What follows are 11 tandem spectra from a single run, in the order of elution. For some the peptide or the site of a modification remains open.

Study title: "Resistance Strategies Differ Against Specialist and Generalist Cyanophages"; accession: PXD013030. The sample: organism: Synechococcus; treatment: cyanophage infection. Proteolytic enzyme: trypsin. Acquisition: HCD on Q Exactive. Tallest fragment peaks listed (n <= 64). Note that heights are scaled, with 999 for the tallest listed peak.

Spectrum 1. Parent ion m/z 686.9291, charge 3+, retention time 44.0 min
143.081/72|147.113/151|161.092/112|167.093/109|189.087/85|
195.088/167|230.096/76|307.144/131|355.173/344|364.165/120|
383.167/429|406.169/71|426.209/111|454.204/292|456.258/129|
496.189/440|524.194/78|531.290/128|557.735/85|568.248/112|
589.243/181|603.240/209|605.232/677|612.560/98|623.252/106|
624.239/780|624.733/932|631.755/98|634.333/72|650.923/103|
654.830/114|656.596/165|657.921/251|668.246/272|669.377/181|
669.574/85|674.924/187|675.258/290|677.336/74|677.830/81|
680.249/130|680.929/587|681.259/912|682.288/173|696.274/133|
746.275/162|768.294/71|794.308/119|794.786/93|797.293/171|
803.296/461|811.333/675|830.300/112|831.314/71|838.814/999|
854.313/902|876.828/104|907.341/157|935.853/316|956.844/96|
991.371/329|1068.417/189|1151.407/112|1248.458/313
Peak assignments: 147.113 [y1], 161.092 [a2], 167.093 [int GH-CO], 189.087 [b2], 195.088 [int GH], 307.144 [y2], 355.173 [a4], 364.165 [y3], 383.167 [b4], 406.169 [b8++], 426.209 [a5], 454.204 [b5], 496.189 [y9++], 524.194 [y4], 568.248 [b6], 603.240 [b11++], 605.232 [y16+++], 624.239 [y17+++], 624.733 [y11++], 631.755 [b12++], 657.921 [y18+++], 668.246 [y6], 680.249 [y12-H2O++], 680.929 [p-H2O+++], 681.259 [p-NH3+++], 682.288 [b7], 696.274 [b13++], 746.275 [y13++], 768.294 [b15++], 794.308 [b8-NH3], 794.786 [y14-NH3++], 797.293 [y7], 803.296 [y14++], 811.333 [b8], 830.300 [y15-NH3++], 838.814 [y15++], 854.313 [y8], 876.828 [b17++], 907.341 [y16++], 935.853 [y17++], 956.844 [b18++], 991.371 [y9], 1068.417 [b10], 1151.407 [y10], 1248.458 [y11]
Best hit: STGHANNEPC(cam)HGEGSC(cam)GC(cam)K
Chance of being right: 99%
Mods: carbamidomethylation on C10, carbamidomethylation on C16 and carbamidomethylation on C18
Molecular formula: C77H119N29O32S3

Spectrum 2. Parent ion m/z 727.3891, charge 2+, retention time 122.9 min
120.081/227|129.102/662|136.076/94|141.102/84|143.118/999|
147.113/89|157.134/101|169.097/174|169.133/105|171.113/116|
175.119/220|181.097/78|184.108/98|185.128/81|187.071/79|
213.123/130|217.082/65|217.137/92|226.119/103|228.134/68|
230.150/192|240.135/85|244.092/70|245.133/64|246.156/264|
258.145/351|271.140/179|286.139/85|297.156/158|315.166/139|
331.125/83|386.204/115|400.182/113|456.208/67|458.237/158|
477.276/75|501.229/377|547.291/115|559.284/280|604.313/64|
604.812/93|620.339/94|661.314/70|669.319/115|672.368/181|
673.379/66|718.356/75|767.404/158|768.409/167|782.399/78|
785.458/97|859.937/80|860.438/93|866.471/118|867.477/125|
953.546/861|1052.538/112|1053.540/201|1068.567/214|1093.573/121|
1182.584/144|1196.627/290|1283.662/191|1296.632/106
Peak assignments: 141.102 [int PA-CO], 143.118 [a1], 157.134 [int AL-CO], 169.097 [int PA], 171.113 [b1], 175.119 [y1], 185.128 [int AL], 187.071 [int AD], 230.150 [a2], 240.135 [b2-H2O], 244.092 [int GAD], 246.156 [y2], 258.145 [b2], 297.156 [b3-H2O], 315.166 [b3], 331.125 [int SGAD], 386.204 [b4], 458.237 [y4], 477.276 [y9++], 501.229 [b5], 559.284 [y5], 669.319 [b7], 672.368 [y6], 782.399 [b8], 785.458 [y7], 953.546 [y9], 1068.567 [y10], 1196.627 [y12], 1283.662 [y13]
Best hit: (cam)-ISGADPALITPDAR
Chance of being right: 85%
Alternatives: other - 15%
Mods: carbamidomethylation on the N-terminus
Molecular formula: C62H104N18O22

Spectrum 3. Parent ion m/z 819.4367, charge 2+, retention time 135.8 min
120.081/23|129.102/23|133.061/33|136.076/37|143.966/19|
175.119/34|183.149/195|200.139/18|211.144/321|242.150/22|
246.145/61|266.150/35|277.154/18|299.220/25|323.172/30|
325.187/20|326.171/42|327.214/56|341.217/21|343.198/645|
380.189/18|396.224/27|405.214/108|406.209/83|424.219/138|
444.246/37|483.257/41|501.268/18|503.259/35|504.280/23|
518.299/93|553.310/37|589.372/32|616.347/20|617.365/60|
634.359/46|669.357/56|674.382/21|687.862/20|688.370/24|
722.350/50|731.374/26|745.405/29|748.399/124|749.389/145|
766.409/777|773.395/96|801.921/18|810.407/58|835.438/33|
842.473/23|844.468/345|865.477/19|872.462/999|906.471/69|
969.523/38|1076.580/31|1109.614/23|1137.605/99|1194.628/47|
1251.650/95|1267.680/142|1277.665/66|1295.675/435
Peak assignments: 133.061 [y1], 136.076 [imm. Y], 183.149 [int LP-CO], 211.144 [int LP], 246.145 [y2], 266.150 [int PPA], 299.220 [a2], 323.172 [int PPAG], 325.187 [y3-H2O], 326.171 [y3-NH3], 327.214 [b2], 343.198 [y3], 424.219 [int PPAGT], 444.246 [y4], 483.257 [y5-H2O], 501.268 [y5], 553.310 [b4], 669.357 [y7], 687.862 [b13-H2O++], 745.405 [a6], 748.399 [y8-H2O], 749.389 [y8-NH3], 766.409 [y8], 773.395 [b6], 844.468 [a7], 865.477 [y9], 872.462 [b7], 969.523 [b8], 1109.614 [a10], 1137.605 [b10], 1194.628 [b11], 1267.680 [a12], 1277.665 [b12-H2O], 1295.675 [b12]
Best hit: (cam)-RLPEGYVPPAGTPLN
Chance of being right: 70%
Alternatives: other - 30%

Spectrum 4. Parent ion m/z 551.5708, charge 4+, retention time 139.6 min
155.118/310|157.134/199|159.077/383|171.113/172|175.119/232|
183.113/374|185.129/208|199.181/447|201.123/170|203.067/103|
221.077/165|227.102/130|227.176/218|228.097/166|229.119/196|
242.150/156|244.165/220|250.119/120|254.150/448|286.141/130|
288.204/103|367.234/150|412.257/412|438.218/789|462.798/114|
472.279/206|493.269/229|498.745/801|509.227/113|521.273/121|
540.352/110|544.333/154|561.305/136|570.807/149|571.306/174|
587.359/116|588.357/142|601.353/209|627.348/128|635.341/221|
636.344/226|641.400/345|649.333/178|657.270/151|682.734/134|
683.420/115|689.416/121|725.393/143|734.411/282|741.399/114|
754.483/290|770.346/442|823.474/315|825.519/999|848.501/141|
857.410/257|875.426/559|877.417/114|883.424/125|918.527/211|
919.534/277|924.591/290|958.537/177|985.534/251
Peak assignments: 159.077 [b2], 228.097 [b3-H2O], 244.165 [y2], 412.257 [y4], 462.798 [y9++], 493.269 [b10-NH3++], 540.352 [y5], 544.333 [y10++], 601.353 [y11++], 641.400 [y6], 725.393 [b14++], 754.483 [y7], 823.474 [y15++], 825.519 [y8], 924.591 [y9], 985.534 [b10-NH3]
Best hit: ASSAIKPVTFNYVALTKPAPK
Chance of being right: 99%
Mods: none
Molecular formula: C103H167N25O28

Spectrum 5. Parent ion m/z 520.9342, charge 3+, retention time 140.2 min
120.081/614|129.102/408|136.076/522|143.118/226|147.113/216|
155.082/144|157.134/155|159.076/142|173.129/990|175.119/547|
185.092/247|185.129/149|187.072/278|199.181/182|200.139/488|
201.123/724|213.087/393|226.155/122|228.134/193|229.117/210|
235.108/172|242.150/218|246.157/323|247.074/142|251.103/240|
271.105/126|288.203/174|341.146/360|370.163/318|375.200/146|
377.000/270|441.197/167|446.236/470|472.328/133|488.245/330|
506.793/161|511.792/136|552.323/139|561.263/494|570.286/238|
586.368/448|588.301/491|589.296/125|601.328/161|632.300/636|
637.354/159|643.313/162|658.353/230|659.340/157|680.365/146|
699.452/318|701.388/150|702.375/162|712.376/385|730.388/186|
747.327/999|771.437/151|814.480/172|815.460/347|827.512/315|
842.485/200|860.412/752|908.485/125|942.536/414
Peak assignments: 173.129 [a2], 175.119 [y1], 201.123 [b2], 246.157 [y2], 375.200 [y3], 446.236 [y4], 561.263 [y5], 570.286 [b6-H2O], 588.301 [b6], 632.300 [y6], 701.388 [b7], 747.327 [y7], 860.412 [y8]
Best hit: SIVSNSIIN(deam)ADAEAR
Chance of being right: 99%
Mods: deamidation on N9
Molecular formula: C64H109N19O26

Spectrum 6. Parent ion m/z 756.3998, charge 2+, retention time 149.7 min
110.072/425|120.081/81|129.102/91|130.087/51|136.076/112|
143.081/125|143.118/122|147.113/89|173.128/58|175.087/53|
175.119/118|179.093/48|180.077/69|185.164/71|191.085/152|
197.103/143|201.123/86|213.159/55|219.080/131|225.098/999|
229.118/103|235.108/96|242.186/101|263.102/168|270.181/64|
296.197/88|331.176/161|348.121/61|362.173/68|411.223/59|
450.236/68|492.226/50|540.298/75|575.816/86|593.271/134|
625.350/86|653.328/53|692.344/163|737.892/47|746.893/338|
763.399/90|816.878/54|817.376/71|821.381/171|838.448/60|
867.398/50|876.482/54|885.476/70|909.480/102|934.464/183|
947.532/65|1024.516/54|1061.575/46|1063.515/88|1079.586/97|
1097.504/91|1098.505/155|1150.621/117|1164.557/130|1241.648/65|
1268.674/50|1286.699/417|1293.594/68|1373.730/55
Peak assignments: 120.081 [imm. F], 136.076 [imm. Y], 175.119 [y1], 235.108 [a2], 263.102 [b2], 362.173 [b3], 540.298 [y9++], 575.816 [y10++], 625.350 [y11++], 653.328 [y5], 838.448 [y6], 909.480 [y7], 1061.575 [y9-H2O], 1079.586 [y9], 1150.621 [y10]
Best hit: DFVAGLAK(cam)SDLYR
Chance of being right: 75%
Alternatives: other - 25%

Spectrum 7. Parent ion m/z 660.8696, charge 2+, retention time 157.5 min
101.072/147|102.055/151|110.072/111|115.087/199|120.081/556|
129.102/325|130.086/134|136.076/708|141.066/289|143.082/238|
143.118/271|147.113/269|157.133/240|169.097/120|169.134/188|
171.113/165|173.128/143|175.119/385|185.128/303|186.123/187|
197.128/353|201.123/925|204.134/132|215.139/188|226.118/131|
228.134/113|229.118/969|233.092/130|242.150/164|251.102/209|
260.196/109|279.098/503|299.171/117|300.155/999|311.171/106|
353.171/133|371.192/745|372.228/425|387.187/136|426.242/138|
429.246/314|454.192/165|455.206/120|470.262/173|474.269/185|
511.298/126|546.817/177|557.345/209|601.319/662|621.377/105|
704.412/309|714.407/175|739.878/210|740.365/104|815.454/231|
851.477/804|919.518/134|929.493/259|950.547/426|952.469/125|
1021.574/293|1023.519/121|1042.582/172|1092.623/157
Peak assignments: 101.072 [imm. Q], 115.087 [int AA-CO], 120.081 [imm. F], 129.102 [y1-H2O], 130.086 [y1-NH3], 143.082 [int AA], 143.118 [int AV-CO], 147.113 [y1], 157.133 [int LA-CO], 171.113 [int AV], 185.128 [int LA], 201.123 [a2], 226.118 [int PQ], 229.118 [b2], 242.150 [int AAV], 300.155 [b3], 371.192 [b4], 372.228 [y3], 426.242 [y6++], 470.262 [b5], 511.298 [y8++], 546.817 [y9++], 557.345 [y4], 704.412 [y5], 851.477 [y6], 950.547 [y7], 1021.574 [y8], 1092.623 [y9]
Best hit: DLAAVFFK(cam)PQK
Chance of being right: 70%
Alternatives: other - 30%

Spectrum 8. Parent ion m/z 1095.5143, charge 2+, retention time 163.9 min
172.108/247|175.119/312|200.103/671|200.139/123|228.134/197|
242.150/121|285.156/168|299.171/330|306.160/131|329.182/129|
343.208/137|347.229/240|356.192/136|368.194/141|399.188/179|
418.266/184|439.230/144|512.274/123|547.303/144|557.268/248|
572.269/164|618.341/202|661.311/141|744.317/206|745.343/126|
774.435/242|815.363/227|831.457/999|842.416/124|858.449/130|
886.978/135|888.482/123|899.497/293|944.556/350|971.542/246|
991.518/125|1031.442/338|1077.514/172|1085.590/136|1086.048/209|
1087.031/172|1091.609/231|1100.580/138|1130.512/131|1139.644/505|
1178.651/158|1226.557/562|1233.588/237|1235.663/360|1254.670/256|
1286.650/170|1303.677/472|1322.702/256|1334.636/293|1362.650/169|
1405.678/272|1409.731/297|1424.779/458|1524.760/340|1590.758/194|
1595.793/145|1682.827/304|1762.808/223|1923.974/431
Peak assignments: 175.119 [y1], 200.139 [a2], 228.134 [b2], 285.156 [b3], 306.160 [y2], 356.192 [b4], 547.303 [y4], 618.341 [y5], 1233.588 [y11], 1334.636 [y12], 1405.678 [y13], 1590.758 [y16], 1762.808 [y18]
Best hit: NLGAAGDGGAATSNDDALAQIMR via the M+1 peak
Chance of being right: 99%
Mods: none
Molecular formula: C87H145N29O35S

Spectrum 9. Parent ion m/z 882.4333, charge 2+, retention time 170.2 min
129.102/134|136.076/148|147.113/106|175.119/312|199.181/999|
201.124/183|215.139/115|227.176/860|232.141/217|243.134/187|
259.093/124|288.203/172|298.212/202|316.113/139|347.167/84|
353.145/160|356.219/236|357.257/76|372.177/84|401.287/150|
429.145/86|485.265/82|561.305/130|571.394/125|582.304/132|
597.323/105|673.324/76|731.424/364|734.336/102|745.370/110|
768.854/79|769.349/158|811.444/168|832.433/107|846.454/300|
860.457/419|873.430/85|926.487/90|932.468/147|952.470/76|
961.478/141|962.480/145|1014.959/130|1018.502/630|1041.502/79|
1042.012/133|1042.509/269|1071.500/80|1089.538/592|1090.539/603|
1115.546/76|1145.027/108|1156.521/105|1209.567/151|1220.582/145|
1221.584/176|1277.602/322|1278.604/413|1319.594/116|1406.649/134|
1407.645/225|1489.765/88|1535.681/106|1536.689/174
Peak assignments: 136.076 [imm. Y], 175.119 [y1], 199.181 [a2], 227.176 [b2], 232.141 [y2], 298.212 [b3], 347.167 [y3], 561.305 [y5], 769.349 [y13++], 811.444 [y7], 873.430 [p-H2O++], 1041.502 [y9], 1156.521 [y10], 1319.594 [y11]
Best hit: LIAFYDDN(deam)HITIDGR
Chance of being right: 98%
Mods: deamidation on N8
Molecular formula: C79H118N20O26

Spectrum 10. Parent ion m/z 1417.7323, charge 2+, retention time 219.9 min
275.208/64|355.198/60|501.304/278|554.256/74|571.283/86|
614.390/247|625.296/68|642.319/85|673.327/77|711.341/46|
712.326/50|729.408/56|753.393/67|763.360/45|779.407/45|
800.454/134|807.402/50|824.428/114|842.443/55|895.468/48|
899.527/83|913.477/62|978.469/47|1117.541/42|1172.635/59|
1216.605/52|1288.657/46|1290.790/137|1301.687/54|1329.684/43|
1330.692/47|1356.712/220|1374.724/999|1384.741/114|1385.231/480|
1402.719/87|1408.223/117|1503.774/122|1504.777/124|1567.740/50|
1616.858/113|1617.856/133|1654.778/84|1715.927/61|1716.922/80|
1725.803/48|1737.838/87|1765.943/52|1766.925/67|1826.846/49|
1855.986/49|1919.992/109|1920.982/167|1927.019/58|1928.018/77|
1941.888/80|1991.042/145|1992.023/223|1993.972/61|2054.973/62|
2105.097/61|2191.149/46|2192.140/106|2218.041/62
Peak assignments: 275.208 [y2], 355.198 [int PEK], 501.304 [y4], 554.256 [b6-NH3], 571.283 [b6], 614.390 [y5], 625.296 [b7-NH3], 642.319 [b7], 711.341 [b8-H2O], 712.326 [b8-NH3], 729.408 [y6], 800.454 [y7], 824.428 [b9-H2O], 842.443 [b9], 895.468 [b10-H2O], 899.527 [y8], 913.477 [b10], 1117.541 [b12], 1172.635 [y10], 1216.605 [b13], 1301.687 [y11], 1329.684 [b14], 1330.692 [b14 iso1], 1384.741 [y12-H2O], 1402.719 [y12], 1408.223 [p-NH3++], 1503.774 [y13], 1504.777 [y13 iso1], 1616.858 [y14], 1617.856 [y14 iso1], 1715.927 [y15], 1716.922 [y15 iso1], 1855.986 [y17-CH4SO], 1919.992 [y17], 1920.982 [y17 iso1], 1927.019 [y18-CH4SO], 1928.018 [y18-CH4SO iso1], 1991.042 [y18], 2191.149 [y20], 2192.140 [y20 iso1]
Best hit: SGLQNAASIAGM(ox)VLTTEC(cam)IVADLPEKK via the M+2 peak
Chance of being right: 99%
Mods: oxidation on M12 and carbamidomethylation on C18
Molecular formula: C120H206N32O42S2

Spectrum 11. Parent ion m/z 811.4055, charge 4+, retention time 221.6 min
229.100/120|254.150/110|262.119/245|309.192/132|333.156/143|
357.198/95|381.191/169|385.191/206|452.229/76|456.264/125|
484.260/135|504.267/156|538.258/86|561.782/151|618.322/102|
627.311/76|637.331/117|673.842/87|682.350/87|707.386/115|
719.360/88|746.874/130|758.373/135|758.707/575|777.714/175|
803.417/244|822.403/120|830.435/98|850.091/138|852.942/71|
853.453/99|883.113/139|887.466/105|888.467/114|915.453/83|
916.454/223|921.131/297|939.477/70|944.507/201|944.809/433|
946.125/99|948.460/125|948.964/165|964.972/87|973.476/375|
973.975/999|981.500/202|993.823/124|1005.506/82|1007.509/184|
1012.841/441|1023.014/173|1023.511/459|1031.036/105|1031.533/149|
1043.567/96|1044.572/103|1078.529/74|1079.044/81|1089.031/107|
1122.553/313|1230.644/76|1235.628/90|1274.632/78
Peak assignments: 262.119 [b3], 333.156 [int FAN], 504.267 [y10++], 561.782 [y11++], 618.322 [y12++], 673.842 [y13-NH3++], 682.350 [y13++], 707.386 [y7], 746.874 [y14++], 803.417 [y15++], 822.403 [y8], 850.091 [y24+++], 852.942 [y16++], 883.113 [y25+++], 888.467 [y17++], 921.131 [y26+++], 944.809 [y27+++], 981.500 [y19++], 993.823 [y28+++], 1012.841 [y29+++], 1031.036 [y20++], 1031.533 [y20++ iso1], 1122.553 [y11], 1235.628 [y12], 1274.632 [y24++]
Best hit: GFGFANVDDEKVADAVIEQLN(deam)GKDFGGSALR via the M+2 peak
Chance of being right: 40%
Alternatives: other - 60%